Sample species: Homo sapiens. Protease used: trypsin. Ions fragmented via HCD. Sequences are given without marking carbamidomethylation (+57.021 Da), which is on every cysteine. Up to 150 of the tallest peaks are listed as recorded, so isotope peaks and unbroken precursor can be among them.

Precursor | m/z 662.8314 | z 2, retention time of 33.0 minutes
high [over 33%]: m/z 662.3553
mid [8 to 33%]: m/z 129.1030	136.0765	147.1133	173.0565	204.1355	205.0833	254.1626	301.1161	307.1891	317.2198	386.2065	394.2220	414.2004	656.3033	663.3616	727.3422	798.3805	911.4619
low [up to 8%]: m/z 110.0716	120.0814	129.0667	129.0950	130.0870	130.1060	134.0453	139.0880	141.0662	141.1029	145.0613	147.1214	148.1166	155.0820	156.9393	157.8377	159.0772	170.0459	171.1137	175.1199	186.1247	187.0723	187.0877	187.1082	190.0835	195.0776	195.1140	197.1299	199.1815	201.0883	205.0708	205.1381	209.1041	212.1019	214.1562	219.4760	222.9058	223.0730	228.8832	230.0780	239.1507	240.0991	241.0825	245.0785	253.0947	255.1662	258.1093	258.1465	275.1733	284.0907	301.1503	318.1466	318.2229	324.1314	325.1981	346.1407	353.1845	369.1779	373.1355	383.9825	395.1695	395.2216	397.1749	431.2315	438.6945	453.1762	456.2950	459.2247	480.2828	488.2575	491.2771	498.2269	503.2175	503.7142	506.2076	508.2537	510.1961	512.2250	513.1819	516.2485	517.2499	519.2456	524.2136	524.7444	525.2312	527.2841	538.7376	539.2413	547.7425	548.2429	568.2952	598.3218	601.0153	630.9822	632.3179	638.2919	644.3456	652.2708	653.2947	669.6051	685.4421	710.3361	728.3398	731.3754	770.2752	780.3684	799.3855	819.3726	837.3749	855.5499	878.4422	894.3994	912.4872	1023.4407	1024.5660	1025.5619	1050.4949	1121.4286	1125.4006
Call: [+43.0058]-EQLLAAHDEQK - confident, 99%
PTMs: carbamylation on the N-terminus
Molecular formula: C55H89N17O21
Monoisotopic mass: 1323.6419 Da
Error: +4.8 ppm
Bonds covered: 9 of 10
Order not fixed by the main ion series: D8-E9
Fragment assignments: 110.0716: imm. H, 129.1030: y1-H2O, 130.0870: y1-NH3, 130.1060: y1-H2O isotope, 145.0613: a1, 147.1133: y1, 148.1166: y1 isotope, 173.0565: b1, 258.1465: y2-NH3, 275.1733: y2, 284.0907: b2-NH3, 301.1161: b2, 324.1314: int(AHD), 373.1355: int(DEQ), 386.2065: a3, 395.1695: int(AAHD), 397.1749: b3-NH3, 414.2004: b3, 453.1762: int(AHDE), 510.1961: int(HDEQ), 519.2456: y4, 527.2841: b4, 568.2952: y10-NH3(2+), 598.3218: b5, 638.2919: y5-H2O, 656.3033: y5, 727.3422: y6, 728.3398: y6 isotope, 780.3684: y7-H2O, 798.3805: y7, 799.3855: y7 isotope, 911.4619: y8, 1050.4949: b9